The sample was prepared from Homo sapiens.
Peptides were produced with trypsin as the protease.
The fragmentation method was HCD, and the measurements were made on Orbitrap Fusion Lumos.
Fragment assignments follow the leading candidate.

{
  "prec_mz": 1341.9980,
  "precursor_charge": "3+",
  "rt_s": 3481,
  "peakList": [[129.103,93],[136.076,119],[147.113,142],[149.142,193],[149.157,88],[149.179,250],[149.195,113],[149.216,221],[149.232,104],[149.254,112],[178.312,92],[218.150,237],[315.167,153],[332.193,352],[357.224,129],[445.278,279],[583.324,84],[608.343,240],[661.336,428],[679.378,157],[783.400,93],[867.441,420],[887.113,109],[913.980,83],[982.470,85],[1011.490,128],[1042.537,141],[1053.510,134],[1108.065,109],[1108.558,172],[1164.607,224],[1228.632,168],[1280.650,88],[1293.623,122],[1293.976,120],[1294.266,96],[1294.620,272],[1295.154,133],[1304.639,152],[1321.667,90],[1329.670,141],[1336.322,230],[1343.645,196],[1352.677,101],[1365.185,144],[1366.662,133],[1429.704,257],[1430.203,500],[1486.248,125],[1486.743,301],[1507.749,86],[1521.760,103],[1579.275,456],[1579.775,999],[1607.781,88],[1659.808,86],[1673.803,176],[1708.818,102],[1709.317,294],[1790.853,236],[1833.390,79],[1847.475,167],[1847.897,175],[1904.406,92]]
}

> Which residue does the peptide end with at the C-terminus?
That is lysine (K).

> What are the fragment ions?
| m/z | ion |
|---|---|
| 1579.775 | b29(2+)+i |
| 1430.203 | y26(2+) |
| 1579.275 | b29(2+) |
| 661.336 | b12(2+) |
| 867.441 | y8 |
| 332.193 | y3 |
| 1486.743 | b27(2+)+i |
| 1709.317 | b32(2+)+i |
| 445.278 | y4 |
| 1294.620 | y24-H2O(2+) |
| 1429.704 | b26(2+) |
| 608.343 | y5 |
| 218.150 | y2 |
| 1336.322 | parent-NH3(3+) |
| 1164.607 | b21(2+) |
| 1343.645 | y25-NH3(2+) |
| 1108.558 | b20(2+)+i |
| 1228.632 | b22(2+) |
| 679.378 | y6 |
| 315.167 | y3-NH3 |
| 1304.639 | b12-NH3 |
| 1365.185 | b25(2+) |
| 147.113 | y1 |
| 1042.537 | b19(2+) |
| 1329.670 | b24(2+) |
| 1053.510 | y10 |
| 1366.662 | y13 |
| 357.224 | b3 |
| 1011.490 | b9 |
| 1486.248 | b27(2+) |
| 136.076 | Y immonium |
| 1108.065 | b20(2+) |
| 1521.760 | b28(2+) |
| 1708.818 | b32(2+) |
| 129.103 | y1-H2O |
| 783.400 | b7 |
| 1321.667 | b12 |
| 1607.781 | b30(2+) |
| 982.470 | y9 |
| 583.324 | b5 |
| 913.980 | b17(2+) |

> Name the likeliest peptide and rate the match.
{"SLRPEAENNPGRPPPTLQEMIQMAAEIADGMAYLNAK": "firm"}

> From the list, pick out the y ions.
y1, y2, y3, y4, y5, y6, y8, y9, y10, y13 and y26.